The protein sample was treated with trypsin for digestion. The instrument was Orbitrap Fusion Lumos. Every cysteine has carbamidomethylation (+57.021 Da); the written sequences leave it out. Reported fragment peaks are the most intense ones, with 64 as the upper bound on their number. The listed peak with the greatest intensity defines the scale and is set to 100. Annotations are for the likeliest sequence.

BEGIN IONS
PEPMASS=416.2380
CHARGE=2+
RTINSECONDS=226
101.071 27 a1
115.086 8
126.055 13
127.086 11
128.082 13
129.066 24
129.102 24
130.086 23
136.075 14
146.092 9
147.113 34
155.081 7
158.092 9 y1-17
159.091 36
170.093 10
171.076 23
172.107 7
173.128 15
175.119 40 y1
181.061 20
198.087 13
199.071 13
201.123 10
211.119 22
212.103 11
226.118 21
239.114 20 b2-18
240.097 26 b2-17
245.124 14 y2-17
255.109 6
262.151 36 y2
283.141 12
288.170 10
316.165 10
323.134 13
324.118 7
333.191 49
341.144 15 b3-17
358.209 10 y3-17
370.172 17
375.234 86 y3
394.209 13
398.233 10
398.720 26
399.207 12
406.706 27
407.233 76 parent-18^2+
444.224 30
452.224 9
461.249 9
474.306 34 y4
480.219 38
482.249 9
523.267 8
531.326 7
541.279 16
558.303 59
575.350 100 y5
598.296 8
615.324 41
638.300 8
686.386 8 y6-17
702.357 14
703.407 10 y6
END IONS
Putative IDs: {"QQTVLSR": 0.99}
Error: +0.5 ppm | Share of listed intensity explained: 38% | Bonds covered: 6 of 6 | Observed mass: 830.461 Da | Residues whose order the peaks leave open: none
Apparently also in the isolation window: QSGPQWK, charge 2, m/z 415.71; its peaks: 147.113 [y1], 333.191 [y2], 370.172 [b4], 461.249 [y3], 558.303 [y4], 615.324 [y5], 702.357 [y6]